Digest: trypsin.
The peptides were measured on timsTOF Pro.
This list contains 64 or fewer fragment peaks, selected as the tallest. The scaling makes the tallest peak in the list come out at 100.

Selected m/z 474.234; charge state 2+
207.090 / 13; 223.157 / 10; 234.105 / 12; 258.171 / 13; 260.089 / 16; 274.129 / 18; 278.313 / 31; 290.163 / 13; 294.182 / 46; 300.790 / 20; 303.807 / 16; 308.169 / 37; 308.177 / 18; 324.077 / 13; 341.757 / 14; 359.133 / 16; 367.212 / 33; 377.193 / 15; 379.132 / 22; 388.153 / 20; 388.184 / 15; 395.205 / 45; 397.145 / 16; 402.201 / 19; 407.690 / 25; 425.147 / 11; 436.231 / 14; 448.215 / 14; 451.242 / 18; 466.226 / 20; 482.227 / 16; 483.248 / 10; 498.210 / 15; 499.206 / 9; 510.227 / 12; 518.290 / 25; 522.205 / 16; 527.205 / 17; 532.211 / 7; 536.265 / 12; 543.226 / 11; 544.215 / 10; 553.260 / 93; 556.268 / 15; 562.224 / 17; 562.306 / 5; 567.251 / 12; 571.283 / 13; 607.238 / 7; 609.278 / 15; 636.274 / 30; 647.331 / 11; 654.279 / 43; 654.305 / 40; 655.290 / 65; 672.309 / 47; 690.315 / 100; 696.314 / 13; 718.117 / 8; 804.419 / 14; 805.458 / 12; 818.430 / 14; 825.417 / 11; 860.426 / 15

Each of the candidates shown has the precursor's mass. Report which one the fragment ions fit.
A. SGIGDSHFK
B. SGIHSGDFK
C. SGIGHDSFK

Selected: B, SGIHSGDFK. Matches (b and y ions) = 5 for A, 9 for B and 6 for C.

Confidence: firm, 99%
Explained peaks: 294.182: y2, 466.226: y4, 553.260: y5, 690.315: y6, 402.201: y7(2+), 860.426: y8, 395.205: b4, 482.227: b5, 654.279: b7, 448.215: y4-18, 672.309: y6-18, 377.193: b4-18, 636.274: b7-18, 308.169: internal GIH, 397.145: internal HSGD